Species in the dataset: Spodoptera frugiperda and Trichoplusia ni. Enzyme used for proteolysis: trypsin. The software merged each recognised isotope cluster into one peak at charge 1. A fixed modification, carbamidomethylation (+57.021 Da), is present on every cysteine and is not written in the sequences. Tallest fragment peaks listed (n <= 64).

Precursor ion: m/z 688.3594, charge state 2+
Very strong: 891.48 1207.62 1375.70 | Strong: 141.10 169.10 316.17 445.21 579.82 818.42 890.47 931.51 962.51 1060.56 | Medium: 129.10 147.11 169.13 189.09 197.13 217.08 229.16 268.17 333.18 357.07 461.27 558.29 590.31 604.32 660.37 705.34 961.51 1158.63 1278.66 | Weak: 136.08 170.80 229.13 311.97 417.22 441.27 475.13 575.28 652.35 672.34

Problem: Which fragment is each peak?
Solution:
y1 +K 147.11
y3 +GE 333.18
y4 +K 461.27
y5 +E 590.31
y6 +D 705.34
y7 +I 818.42
y8 +I 931.51
y9 +E 1060.56
y10 +F 1207.62
y10++ 604.32
y11 +A 1278.66
b2 +PA 169.10
b3 +F 316.17
b4 +E 445.21
b5 +I 558.29
y1-H2O 129.10
a2 141.10
a4 417.22
precursor 1375.70

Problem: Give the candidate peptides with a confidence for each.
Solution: PAFEIIDEKGEK
Conf.: very high, 99%

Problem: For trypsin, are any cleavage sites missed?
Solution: The number of missed sites is 1: after K9.